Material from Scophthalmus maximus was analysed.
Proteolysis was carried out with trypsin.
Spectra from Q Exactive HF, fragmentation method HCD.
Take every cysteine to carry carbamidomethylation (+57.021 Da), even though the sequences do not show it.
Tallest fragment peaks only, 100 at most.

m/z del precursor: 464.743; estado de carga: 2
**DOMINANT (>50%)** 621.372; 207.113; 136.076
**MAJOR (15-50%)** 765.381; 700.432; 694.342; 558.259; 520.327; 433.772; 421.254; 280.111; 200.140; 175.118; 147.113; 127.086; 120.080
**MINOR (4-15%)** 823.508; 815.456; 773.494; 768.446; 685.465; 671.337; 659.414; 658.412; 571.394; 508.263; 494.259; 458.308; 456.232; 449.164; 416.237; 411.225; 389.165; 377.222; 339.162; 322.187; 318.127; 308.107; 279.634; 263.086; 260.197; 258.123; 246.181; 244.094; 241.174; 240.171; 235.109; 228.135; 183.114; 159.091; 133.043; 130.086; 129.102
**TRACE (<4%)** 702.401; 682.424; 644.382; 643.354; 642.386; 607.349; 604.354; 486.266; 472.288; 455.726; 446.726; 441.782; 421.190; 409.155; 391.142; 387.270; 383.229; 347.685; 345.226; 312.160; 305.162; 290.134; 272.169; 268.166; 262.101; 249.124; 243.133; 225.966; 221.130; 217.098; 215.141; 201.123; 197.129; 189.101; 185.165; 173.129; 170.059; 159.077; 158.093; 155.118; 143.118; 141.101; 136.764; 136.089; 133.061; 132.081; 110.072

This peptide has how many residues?
Its length is 7 residues.

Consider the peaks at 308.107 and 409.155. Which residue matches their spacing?
Observed difference: 101.048. Matching residue: threonine (T). Residue mass: 101.048.

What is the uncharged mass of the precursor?
927.471 Da, found by subtracting 1.00728 from the m/z and multiplying the difference by 2.

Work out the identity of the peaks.
120.080	Imm-F
133.043	a1
158.093	y1-NH3
175.118	y1
280.111	a2
305.162	y2-NH3
308.107	b2
322.187	y2
391.142	b3-H2O
409.155	b3
421.254	y3
455.726	precursor-H2O^2+
456.232	precursor-NH3^2+
520.327	y4
604.354	y5-NH3
621.372	y5
768.446	y6

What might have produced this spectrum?
CFTVVFR [0.90]
Apparently also in the isolation window: NIELAVIR [z=2] - b2 228.135, y3 387.270, y4 458.308, y5 571.394, y6 700.432